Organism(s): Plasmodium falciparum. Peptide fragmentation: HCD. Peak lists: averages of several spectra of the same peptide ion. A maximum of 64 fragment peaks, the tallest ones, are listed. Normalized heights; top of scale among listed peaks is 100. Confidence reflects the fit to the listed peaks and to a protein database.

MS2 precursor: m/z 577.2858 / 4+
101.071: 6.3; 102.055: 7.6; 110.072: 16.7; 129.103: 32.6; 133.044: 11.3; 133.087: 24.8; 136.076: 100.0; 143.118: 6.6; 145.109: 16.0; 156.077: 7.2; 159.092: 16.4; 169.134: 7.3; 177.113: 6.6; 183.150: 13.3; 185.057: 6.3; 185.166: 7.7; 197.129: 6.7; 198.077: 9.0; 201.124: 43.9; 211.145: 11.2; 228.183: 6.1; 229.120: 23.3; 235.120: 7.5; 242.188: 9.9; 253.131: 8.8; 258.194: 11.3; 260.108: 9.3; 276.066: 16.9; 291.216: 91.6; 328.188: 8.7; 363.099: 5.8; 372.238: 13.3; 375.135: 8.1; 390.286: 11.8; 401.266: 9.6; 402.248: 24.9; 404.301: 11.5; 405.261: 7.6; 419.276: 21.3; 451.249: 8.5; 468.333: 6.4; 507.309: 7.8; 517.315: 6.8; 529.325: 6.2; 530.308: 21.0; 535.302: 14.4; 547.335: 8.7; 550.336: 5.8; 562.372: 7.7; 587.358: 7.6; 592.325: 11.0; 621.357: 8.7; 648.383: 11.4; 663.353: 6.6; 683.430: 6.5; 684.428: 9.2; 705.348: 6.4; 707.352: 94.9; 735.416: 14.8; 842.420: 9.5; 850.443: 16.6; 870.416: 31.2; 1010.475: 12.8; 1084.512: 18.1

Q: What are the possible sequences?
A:
1. [+144.1021]-LNYGDYVDIVC[+57.0215]DSTQQK[+144.1021]	confident, 99%

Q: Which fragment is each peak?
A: 291.216 = y1, 419.276 = y2, 547.335 = y3, 648.383 = y4, 735.416 = y5, 850.443 = y6, 1010.475 = y7, 258.194 = b1, 372.238 = b2, 535.302 = b3, 592.325 = b4, 707.352 = b5, 870.416 = b6, 1084.512 = b8, 401.266 = y2-H2O, 402.248 = y2-NH3, 529.325 = y3-H2O, 530.308 = y3-NH3, 507.309 = a3, 842.420 = a6, 201.124 = internal-DI-CO, 229.120 = internal-DI, 260.108 = internal-VC[+57.0215], 276.066 = internal-C[+57.0215]D, 328.188 = internal-VDI, 363.099 = internal-C[+57.0215]DS, 375.135 = internal-VC[+57.0215]D, 101.071 = imm Q, 133.044 = imm C(cam), 136.076 = imm Y, 145.109 = intact tag